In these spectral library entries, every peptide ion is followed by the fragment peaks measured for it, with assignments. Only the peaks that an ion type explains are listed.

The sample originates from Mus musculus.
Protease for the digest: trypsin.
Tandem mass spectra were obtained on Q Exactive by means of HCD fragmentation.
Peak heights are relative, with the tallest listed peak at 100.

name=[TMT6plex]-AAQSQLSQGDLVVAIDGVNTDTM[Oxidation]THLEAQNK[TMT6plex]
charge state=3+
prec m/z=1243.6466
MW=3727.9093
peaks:
110.072; 25.4 imm H
201.124; 4.8 internal LS
216.098; 26.5 internal QS
230.171; 100.0 tag ion
251.151; 13.4 internal HL
273.213; 9.1 a1
286.140; 10.2 internal GDL
301.115; 21.4 internal QGD
301.208; 31.8 b1
344.250; 13.1 a2
372.245; 33.7 b2
376.276; 40.3 y1
388.147; 37.7 internal SQGD
490.320; 37.7 y2
500.304; 62.0 b3
534.805; 10.1 y7(2+)
587.338; 20.0 b4
601.351; 10.5 y3-NH3
618.378; 28.9 y3
687.399; 15.0 a5
689.416; 53.9 y4
697.384; 5.4 b5-H2O
715.395; 93.4 b5
818.458; 55.1 y5
828.480; 90.9 b6
897.499; 12.7 b7-H2O
915.513; 29.5 b7
931.543; 38.1 y6
1025.559; 4.6 b8-H2O
1043.568; 15.7 b8
1068.606; 19.5 y7
1169.646; 8.9 y8
1215.621; 35.0 b10
1328.700; 10.8 b11
1427.763; 9.3 b12
1428.773; 10.0 b12 13C
1526.845; 4.7 b13
Estimated probability: 0.99